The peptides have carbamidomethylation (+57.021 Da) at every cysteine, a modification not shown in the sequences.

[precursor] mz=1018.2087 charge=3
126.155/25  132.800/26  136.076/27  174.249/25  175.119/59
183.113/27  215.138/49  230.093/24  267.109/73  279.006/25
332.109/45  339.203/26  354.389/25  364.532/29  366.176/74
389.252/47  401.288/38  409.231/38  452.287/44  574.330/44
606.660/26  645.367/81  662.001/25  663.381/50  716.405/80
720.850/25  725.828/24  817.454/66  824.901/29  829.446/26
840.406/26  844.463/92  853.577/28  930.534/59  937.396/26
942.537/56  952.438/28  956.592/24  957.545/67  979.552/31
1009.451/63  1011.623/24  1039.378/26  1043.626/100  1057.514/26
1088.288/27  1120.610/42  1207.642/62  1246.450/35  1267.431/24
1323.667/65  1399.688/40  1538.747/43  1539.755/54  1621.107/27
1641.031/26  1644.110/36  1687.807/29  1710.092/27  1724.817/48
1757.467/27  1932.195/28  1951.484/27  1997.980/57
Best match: EHVPQLLLLLTAGQSEDSYLQAANALTR as its M+1 isotope
Reliability: 90%
Monoisotopic mass: 3050.6037 Da
Protein match: Collagen alpha-3(VI) chain (COL6A3, P12111)
Position in protein: 741-768
Organism: Homo sapiens
Observed mass: 3051.604 Da (M+1 peak)
Residues the ladder does not order: E1-H2, P4-L7, L10-Q14, S15-D17, N24-A25, L26-T27
Identified fragments: 175.119 is y1, 389.252 is y3, 574.330 is y5, 645.367 is y6, 716.405 is y7, 844.463 is y8, 957.545 is y9, 1120.610 is y10, 1207.642 is y11, 1538.747 is y14, 267.109 is b2, 366.176 is b3, 817.454 is b7, 409.231 is b7++, 930.534 is b8, 1043.626 is b9, 824.901 is y15-H2O++, 1323.667 is b25-NH3++, 215.138 is internal-LT, 332.109 is internal-SED, 339.203 is internal-PQL, 452.287 is internal-PQLL, 136.076 is Y immonium, 1539.755 is y14 iso1

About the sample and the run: Sample: Homo sapiens. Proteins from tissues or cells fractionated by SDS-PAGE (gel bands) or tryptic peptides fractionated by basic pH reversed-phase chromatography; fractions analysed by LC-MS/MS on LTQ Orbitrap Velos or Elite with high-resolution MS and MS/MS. The sample was digested using trypsin. Fragmentation = HCD.